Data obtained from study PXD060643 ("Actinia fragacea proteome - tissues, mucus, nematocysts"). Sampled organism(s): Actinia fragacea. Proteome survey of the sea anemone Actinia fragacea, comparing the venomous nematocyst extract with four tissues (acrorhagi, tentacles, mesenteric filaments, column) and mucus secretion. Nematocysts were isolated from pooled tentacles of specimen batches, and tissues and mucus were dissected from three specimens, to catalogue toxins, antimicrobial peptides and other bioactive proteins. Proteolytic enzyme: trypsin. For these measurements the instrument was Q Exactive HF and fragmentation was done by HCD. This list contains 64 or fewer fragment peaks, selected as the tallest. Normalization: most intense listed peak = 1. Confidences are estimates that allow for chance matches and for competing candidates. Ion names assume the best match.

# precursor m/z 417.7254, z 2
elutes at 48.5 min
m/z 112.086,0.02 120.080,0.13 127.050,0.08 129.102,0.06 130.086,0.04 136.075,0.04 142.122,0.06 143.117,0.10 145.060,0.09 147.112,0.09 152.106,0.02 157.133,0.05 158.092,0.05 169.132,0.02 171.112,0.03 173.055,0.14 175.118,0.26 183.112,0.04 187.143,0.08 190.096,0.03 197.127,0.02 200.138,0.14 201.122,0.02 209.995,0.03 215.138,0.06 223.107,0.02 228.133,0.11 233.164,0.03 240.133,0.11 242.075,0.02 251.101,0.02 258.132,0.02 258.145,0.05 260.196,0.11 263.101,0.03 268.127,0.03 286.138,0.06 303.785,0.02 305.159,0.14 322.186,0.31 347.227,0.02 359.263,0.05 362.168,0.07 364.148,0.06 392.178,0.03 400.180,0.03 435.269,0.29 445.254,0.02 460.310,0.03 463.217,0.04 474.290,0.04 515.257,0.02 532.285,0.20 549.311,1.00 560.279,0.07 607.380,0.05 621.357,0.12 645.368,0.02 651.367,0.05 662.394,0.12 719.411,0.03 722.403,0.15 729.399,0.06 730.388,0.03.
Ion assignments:
mz,ion
175.118,y1 +R
322.186,y2 +F
435.269,y3 +I
549.311,y4 +N
662.394,y5 +L
719.411,y6 +G
173.055,b2 +DG
286.138,b3 +L
400.180,b4 +N
158.092,y1-NH3
305.159,y2-NH3
532.285,y4-NH3
645.368,y5-NH3
268.127,b3-H2O
145.060,a2
258.145,a3
143.117,internal-GL-CO
171.112,internal-GL
200.138,internal-LN-CO
228.133,internal-LN
112.086,immonium R-NH3
120.080,immonium F
Assignment: DGLNIFR (very strong)
PTMs: none; Molecular formula: C37H59N11O11; Calculated monoisotopic mass: 833.4396 Da; Precursor mass error: -4.0 ppm; Protein: Uncharacterized protein LOC116300941 (LOC116300941, A0A6P8IGE3); Termini: one end was not made by the enzyme